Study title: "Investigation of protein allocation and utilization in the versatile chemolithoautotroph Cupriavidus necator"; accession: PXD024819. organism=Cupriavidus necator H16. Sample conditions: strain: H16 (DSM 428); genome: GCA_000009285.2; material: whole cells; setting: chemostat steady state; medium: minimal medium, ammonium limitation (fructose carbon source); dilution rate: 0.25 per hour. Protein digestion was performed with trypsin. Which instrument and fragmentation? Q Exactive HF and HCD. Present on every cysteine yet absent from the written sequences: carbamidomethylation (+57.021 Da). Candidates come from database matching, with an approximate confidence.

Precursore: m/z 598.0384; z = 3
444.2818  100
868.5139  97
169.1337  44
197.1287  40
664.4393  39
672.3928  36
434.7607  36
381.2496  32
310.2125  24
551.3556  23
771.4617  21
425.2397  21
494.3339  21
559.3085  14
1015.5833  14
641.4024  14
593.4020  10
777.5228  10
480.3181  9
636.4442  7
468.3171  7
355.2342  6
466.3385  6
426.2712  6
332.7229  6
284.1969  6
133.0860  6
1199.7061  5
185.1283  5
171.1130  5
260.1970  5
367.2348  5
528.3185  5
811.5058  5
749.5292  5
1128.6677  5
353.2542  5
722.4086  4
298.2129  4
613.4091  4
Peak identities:
- int PV-28, 169.1337
- b(2), 171.1130
- int IA, 185.1283
- int PV, 197.1287
- y(2), 260.1970
- b(3), 284.1969
- int IAL, 298.2129
- int IPV, 310.2125
- a(4), 353.2542
- int GIPV, 367.2348
- b(4), 381.2496
- int PVID, 425.2397
- y(4)-18, 426.2712
- y(8)^2, 434.7607
- y(4), 444.2818
- b(5), 480.3181
- int PVIAL, 494.3339
- y(5), 559.3085
- b(6), 593.4020
- a(7), 636.4442
- int PVIALF, 641.4024
- b(7), 664.4393
- y(6), 672.3928
- a(8), 749.5292
- y(7), 771.4617
- b(8), 777.5228
- y(15)^2, 811.5058
- y(8), 868.5139
- y(9), 1015.5833
- y(10), 1128.6677
- y(11), 1199.7061
Interpretation: LGIPVIALFPVIDPSLK (confidence 0.50); alternatively LGIPVLALFPVIDPSLK (confidence 0.50)
Neutral mass: 1791.093 Da